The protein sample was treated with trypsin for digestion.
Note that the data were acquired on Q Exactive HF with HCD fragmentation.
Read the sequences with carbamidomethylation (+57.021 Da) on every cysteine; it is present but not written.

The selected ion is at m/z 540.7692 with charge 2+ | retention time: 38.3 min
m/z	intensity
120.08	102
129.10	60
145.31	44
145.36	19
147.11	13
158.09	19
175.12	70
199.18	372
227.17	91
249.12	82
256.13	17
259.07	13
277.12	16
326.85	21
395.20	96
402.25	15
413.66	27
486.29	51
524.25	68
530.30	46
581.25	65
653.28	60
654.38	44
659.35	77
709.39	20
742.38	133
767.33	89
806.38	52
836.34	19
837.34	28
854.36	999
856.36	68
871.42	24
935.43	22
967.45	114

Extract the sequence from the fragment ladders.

At charge 2+, a precursor m/z of 540.7692 gives a neutral mass of 1079.524 Da.

Here is the y series, read from the C-terminus and starting from water plus a proton (19.018):
y1 175.12: +156.10 = R
y3 395.20: +220.08 = a mass that would fit G + Y
y4 524.25: +129.05 = E
y5 653.28: +129.03 = E
y6 767.33: +114.05 = N
y7 854.36: +87.03 = S
y8 967.45: +113.09 = L/I
Between the last y ion and the whole peptide (MH+): 113.08 = L/I

Combined: LLSNEE<220.08>R. These steps give only the mass of each gap. Leu and Ile weigh the same, so both are written L.

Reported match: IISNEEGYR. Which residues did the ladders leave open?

GY weighs 220.085, for the gap of 220.08.
Whole peptide: calculated 1079.525 Da, measured 1079.524.

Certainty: 99%
Peaks accounted for: 158.09 = y1-NH3+, 175.12 = y1+, 199.18 = a2+, 227.17 = b2+, 395.20 = y3+, 524.25 = y4+, 653.28 = y5+, 767.33 = y6+, 836.34 = y7-H2O+, 837.34 = y7-NH3+, 854.36 = y7+, 967.45 = y8+